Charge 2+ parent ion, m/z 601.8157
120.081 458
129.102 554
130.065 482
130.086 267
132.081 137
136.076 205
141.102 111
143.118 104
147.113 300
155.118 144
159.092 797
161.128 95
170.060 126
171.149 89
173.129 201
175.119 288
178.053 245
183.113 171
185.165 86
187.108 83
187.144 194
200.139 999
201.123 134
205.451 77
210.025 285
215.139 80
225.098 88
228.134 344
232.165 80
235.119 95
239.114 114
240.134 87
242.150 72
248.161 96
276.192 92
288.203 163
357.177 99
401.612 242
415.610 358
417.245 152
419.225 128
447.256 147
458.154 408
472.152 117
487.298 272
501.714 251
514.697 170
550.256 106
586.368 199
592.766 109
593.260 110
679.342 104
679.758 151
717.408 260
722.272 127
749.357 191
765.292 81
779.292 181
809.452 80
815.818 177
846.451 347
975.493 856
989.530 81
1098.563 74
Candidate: NIEEMVAQLR
ID confidence: 99%
Runners-up: -
Modified residues: none; Mass error: +3.6 ppm; Source protein: Interleukin-17B (IL17B, Q9UHF5); Residues: 65-74; Taxon: Homo sapiens; Measured neutral mass: 1201.617 Da
Labelled peaks: 175.119 [y1], 288.203 [y2], 487.298 [y4], 586.368 [y5], 717.408 [y6], 846.451 [y7], 975.493 [y8], 228.134 [b2], 357.177 [b3], 200.139 [a2]

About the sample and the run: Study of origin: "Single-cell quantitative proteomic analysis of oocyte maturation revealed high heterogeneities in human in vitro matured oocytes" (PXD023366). The sample derives from Homo sapiens. Sample conditions: material: oocyte (single cell); time: metaphase II; treatment: in vitro maturation. Enzymatic digestion was performed using trypsin. Acquisition details: instrument Q Exactive HF, fragmentation HCD.